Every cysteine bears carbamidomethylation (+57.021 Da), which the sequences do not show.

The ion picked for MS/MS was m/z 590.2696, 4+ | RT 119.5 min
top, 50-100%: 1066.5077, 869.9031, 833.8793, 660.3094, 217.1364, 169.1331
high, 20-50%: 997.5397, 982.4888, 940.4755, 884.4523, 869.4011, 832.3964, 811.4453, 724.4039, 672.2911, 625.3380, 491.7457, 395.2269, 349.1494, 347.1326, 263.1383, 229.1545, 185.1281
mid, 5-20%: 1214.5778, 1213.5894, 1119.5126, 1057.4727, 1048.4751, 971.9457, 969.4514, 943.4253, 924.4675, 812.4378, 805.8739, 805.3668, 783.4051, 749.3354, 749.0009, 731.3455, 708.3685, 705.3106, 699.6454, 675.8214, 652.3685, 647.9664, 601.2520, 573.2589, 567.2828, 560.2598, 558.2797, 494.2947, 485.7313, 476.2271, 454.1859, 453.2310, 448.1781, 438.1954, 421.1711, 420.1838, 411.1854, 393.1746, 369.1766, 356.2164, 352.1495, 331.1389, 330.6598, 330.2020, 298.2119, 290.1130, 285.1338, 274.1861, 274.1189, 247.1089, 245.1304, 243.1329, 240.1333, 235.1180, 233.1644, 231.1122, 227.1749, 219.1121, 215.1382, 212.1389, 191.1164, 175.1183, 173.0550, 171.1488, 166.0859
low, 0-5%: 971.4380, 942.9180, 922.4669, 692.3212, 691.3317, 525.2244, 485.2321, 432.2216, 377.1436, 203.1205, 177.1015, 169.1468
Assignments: y1 +R at 175.1183 | y2 +V at 274.1861 | y5 +PCE at 660.3094 | y5++ at 330.6598 | y6 +A at 731.3455 | y7 +T at 832.3964 | y8 +H at 969.4514 | y8++ at 485.2321 | y9 +P at 1066.5077 | y10 +F at 1213.5894 | y11++ +H at 675.8214 | y13++ +CV at 805.3668 | y14++ +G at 833.8793 | y15++ +A at 869.4011 | y16++ +F at 942.9180 | y17++ +G at 971.4380 | y17+++ at 647.9664 | y19++ +GN[+0.9840] at 1057.4727 | y19+++ at 705.3106 | y20+++ +M at 749.0009 | b2 +IM at 245.1304 | b8 at 749.3354 | y8-H2O++ at 476.2271 | y19-H2O++ at 1048.4751 | a2 at 217.1364 | int. GN[+0.9840]GF at 377.1436 | int. GCVH at 454.1859 | y8++ iso1 at 485.7313 | y13++ iso1 at 805.8739 | y15++ iso1 at 869.9031 | y16++ iso1 at 943.4253
Candidate: IMGN[+0.9840]GFAGCVHFPHTAPCEVR - 0.99
Modified residues: deamidation on N4 | Matched intensity: 38% | Cleavages seen: 16 of 20 | Taxon: Homo sapiens

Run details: The sample originates from Homo sapiens. The digesting enzyme was trypsin. Fragmentation mode: HCD.